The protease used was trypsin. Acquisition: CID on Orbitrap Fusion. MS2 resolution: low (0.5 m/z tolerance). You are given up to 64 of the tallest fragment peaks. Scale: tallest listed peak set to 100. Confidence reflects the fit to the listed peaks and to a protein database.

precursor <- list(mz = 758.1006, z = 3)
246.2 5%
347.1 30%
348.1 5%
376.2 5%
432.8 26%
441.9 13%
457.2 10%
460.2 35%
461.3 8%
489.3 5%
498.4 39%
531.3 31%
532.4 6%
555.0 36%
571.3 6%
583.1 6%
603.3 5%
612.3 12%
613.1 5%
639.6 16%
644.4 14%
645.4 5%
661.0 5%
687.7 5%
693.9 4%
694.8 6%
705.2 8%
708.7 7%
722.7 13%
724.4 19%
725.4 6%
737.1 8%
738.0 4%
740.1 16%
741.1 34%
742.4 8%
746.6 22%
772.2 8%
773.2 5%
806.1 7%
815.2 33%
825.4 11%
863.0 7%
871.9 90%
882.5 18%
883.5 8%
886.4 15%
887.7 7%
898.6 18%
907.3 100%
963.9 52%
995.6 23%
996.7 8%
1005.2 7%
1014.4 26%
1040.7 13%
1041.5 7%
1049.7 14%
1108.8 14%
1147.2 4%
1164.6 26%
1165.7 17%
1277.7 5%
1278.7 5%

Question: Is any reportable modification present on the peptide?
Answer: Yes. Modification(s): a TMT 6/10/11-plex tag on the N-terminus and acetylation on K4.

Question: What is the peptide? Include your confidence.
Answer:
1. (+229.16)-LNPK(+42.01)TGLIDYNQLALTAR (confidence 99%)

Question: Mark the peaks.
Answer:
mz,ion
246.2,y2
347.1,y3
460.2,y4
531.3,y5
644.4,y6
886.4,y8
1164.6,y10
583.1,y10^2
1277.7,y11
639.6,y11^2
457.2,b2
825.4,b5
882.5,b6
441.9,b6^2
995.6,b7
498.4,b7^2
1108.8,b8
555.0,b8^2
612.3,b9^2
693.9,b10^2
815.2,b12^2
871.9,b13^2
907.3,b14^2
963.9,b15^2
1014.4,b16^2
1005.2,b16-H2O^2
1040.7,b17-H2O^2
724.4,b4 or y13^2
742.4,b11-NH3^2 or b11-H2O^2
1049.7,b17^2 or y9
461.3,y4 13C
532.4,y5 13C
645.4,y6 13C
883.5,b6 13C
996.7,b7 13C
1165.7,y10 13C

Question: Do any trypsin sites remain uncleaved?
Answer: Missed cleavages: none.